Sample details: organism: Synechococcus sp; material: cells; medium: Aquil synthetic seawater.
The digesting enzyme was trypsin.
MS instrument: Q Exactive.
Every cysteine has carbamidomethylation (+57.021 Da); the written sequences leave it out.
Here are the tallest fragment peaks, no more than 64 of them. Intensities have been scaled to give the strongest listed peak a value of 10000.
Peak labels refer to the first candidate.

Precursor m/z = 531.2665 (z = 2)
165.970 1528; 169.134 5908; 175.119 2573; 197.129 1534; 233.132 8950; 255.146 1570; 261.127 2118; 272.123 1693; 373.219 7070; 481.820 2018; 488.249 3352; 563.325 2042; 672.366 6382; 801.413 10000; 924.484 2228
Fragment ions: 801.413 is y7; 233.132 is a2; 373.219 is y3; 672.366 is y6; 488.249 is y4; 175.119 is y1; 261.127 is b2; 255.146 is y2-NH3; 197.129 is b2-CH4SO
Interpretation: M(+15.99)LEAIDTPR, very high, 99%
Molecular formula: C44H76N12O16S
Precursor error: -3.6 ppm
Share of listed intensity explained: 74%
Backbone bonds with an ion: 5 of 8
Observed mass: 1060.518 Da